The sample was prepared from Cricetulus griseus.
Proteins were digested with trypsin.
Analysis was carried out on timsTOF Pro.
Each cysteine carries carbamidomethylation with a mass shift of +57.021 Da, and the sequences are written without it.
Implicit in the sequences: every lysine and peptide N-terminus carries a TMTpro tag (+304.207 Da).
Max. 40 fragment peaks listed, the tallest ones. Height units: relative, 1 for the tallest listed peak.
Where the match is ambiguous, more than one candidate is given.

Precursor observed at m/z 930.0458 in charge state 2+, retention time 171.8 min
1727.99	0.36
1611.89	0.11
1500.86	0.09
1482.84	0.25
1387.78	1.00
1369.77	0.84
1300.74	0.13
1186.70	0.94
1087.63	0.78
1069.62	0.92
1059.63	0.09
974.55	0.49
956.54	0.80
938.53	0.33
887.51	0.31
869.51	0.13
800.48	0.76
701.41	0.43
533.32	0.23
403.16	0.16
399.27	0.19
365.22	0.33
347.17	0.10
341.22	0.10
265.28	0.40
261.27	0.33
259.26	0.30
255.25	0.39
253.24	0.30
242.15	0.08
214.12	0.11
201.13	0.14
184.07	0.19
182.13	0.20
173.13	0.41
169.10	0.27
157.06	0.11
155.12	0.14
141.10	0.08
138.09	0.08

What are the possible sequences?
VEPAVSSIVNSIQVL
Assignment confidence: 99%
Alternative assignments: -

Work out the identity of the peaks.
533.32 [b2], 701.41 [b4], 800.48 [b5], 887.51 [b6], 974.55 [b7], 1087.63 [b8], 1186.70 [b9], 1300.74 [b10], 1387.78 [b11], 1500.86 [b12], 1727.99 [b14], 341.22 [y3-H2O], 869.51 [b6-H2O], 956.54 [b7-H2O], 1069.62 [b8-H2O], 1369.77 [b11-H2O], 1482.84 [b12-H2O], 1611.89 [b13-NH3], 1059.63 [a8], 141.10 [int. PA-CO], 169.10 [int. PA], 242.15 [int. IQ]

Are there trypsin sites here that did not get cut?
No.

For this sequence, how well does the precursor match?
From the calculated m/z, 930.0441, an error of +1.8 ppm follows.